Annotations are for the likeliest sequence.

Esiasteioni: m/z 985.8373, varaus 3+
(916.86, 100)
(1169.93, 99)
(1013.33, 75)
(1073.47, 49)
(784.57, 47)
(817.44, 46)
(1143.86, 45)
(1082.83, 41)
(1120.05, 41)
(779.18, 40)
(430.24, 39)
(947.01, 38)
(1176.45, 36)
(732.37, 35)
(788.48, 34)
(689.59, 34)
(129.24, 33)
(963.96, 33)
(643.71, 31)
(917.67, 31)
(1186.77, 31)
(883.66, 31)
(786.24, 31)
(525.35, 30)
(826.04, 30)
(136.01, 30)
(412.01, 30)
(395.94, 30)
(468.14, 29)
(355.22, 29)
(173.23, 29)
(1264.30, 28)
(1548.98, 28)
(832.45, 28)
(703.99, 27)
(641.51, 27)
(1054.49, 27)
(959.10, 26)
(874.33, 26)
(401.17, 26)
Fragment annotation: 784.57: y15 2+, 883.66: y17 2+ +PT, 1013.33: y20 2+ +STA, 1120.05: y22 2+ +DV, 1169.93: y23 2+ +V, 430.24: b5, 832.45: b9, 779.18: b17 2+, 401.17: y4-NH3, 412.01: b5-H2O
Possible sequences:
1. SGDGLGMVDVSTAPTPAAVLDKLEVNAKAE | 60%
Observed mass: 2954.490 Da

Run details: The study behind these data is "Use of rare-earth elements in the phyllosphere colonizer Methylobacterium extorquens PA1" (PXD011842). The sample analysed here came from Methylorubrum extorquens PA1. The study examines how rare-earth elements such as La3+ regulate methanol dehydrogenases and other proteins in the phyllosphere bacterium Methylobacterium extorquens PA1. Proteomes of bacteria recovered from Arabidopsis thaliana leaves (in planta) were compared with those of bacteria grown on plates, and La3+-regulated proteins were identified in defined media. Experimental condition: strain: PA1; material: bacterial cells. The proteins had been digested by trypsin. Which instrument and fragmentation? Orbitrap Fusion and HCD. The fragment scans are low resolution (about ±0.5 m/z).